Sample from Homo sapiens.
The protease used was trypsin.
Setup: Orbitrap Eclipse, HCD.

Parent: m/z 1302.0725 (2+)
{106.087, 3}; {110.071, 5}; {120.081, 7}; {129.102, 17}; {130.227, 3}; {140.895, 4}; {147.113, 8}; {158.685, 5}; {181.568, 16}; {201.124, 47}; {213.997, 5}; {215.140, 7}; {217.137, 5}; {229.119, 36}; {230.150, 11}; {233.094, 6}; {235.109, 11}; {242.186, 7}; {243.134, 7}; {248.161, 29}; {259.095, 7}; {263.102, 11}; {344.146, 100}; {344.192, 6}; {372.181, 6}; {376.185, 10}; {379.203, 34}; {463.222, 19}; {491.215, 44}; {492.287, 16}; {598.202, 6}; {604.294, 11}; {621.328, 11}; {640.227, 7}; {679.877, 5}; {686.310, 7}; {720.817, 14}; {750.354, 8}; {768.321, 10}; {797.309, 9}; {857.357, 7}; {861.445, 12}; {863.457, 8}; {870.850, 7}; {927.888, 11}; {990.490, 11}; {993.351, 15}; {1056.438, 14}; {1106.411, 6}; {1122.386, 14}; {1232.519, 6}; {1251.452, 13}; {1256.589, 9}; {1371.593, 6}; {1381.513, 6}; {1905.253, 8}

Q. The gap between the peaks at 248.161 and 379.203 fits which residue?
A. Difference 131.042, in line with methionine (M) (residue mass 131.040).

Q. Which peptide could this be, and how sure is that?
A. DIDFLKEEEHDC[+119.0041]FLEEIMTK
ID confidence: high

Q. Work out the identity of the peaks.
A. 344.146: b3, 201.124: a2, 491.215: b4, 229.119: b2, 379.203: y3, 248.161: y2, 463.222: a4, 129.102: y1-H2O, 492.287: y4, 1056.438: b16^2+, 861.445: b7, 604.294: b5, 621.328: y5, 990.490: b8, 235.109: DF-CO internal, 263.102: DF internal, 230.150: y2-H2O, 376.185: IDF internal, 1256.589: b10, 797.309: b12^2+, 863.457: y7, 147.113: y1, 259.095: EE internal, 242.186: LK internal, 243.134: LE internal, 215.140: LE-CO internal, 870.850: b13^2+, 120.081: Imm-F, 686.310: b11^2+, 1371.593: b11, 233.094: MT internal, 598.202: DC[+119.0041]FL internal, 110.071: Imm-H

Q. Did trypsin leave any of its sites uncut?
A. Missed sites: 1, after K6.